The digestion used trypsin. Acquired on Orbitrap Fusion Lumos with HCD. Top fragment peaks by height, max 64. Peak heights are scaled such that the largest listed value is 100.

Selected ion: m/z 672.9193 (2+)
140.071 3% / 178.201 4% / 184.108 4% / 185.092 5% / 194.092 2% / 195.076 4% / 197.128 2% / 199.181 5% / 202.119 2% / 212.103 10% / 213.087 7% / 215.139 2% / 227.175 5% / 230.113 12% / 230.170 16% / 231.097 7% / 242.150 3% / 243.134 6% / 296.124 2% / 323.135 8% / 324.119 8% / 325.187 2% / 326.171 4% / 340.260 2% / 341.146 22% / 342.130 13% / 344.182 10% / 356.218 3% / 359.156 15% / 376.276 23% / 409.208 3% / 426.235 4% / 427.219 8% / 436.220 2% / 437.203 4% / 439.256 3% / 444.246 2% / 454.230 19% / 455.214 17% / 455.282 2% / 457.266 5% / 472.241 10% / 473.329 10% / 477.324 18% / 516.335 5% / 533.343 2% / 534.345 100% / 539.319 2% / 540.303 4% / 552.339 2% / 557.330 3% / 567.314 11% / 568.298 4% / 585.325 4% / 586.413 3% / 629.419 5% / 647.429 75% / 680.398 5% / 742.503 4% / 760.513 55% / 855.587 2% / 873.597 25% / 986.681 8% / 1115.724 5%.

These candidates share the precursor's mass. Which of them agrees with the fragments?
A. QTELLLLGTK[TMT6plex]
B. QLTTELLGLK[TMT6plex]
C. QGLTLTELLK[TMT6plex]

Answer: A
Matches (b and y ions) = 12 for A, 4 for B and 1 for C.

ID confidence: 99%
Matched peaks:
- 199.181: internal LL-CO
- 202.119: a2
- 212.103: b2-H2O
- 213.087: b2-NH3
- 215.139: internal EL-CO
- 227.175: internal LL
- 230.113: b2
- 230.170: intact tag
- 231.097: internal TE
- 243.134: internal EL
- 326.171: internal TEL-H2O
- 340.260: internal LLL
- 341.146: b3-H2O
- 342.130: b3-NH3
- 344.182: internal TEL
- 356.218: internal ELL
- 359.156: b3
- 376.276: y1
- 444.246: a4
- 454.230: b4-H2O
- 455.214: b4-NH3
- 457.266: internal TELL
- 472.241: b4
- 477.324: y2
- 516.335: y3-H2O
- 534.345: y3
- 557.330: a5
- 567.314: b5-H2O
- 568.298: b5-NH3
- 585.325: b5
- 629.419: y4-H2O
- 647.429: y4
- 680.398: b6-H2O
- 742.503: y5-H2O
- 760.513: y5
- 855.587: y6-H2O
- 873.597: y6
- 986.681: y7
- 1115.724: y8